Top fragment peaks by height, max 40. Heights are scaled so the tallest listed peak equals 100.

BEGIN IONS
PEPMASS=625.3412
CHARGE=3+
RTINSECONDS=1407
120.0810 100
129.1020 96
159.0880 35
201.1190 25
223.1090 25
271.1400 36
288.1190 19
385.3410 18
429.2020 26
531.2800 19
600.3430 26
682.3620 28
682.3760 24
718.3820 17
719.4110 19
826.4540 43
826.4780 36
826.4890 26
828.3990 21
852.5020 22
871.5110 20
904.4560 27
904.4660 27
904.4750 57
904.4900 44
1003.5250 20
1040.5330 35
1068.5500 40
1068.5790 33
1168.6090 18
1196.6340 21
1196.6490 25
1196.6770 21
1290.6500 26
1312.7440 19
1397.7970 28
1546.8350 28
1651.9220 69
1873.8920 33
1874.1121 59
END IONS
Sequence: VDLKKSEAVWRLPEFG, probability 90%
Formula: C87H136N22O24; Precursor mass error: -4.3 ppm; Share of listed intensity explained: 31%; Backbone bonds with an ion: 7 of 15; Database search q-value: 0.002; Protein: HLA class II histocompatibility antigen, DO alpha chain (HLA-DOA, P06340); Residues: 60-75; Organism: Homo sapiens; Observed mass: 1873.002 Da
Interpreted peaks: 223.1090 y2 | 718.3820 y6 | 904.4660 y7 | 1003.5250 y8 | 1290.6500 y11 | 1546.8350 y13 | 871.5110 b8 | 1312.7440 b11 | 1651.9220 b14 | 826.4540 b14++ | 288.1190 internal-SEA | 120.0810 immonium F

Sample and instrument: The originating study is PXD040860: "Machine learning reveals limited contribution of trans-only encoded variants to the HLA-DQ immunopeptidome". Sample source (organism): Homo sapiens. Sample details: run type: fraction series; strain: IHW09004; material: HLA-homozygous B lymphoblastoid cells; medium: RPMI with 15% fetal bovine serum and sodium pyruvate; extract: HLA-DQ-bound peptides (SPVL3 antibody affinity eluate); fraction: RP-HPLC fraction 23. Protease: none. Note that the instrument was TripleTOF 5600.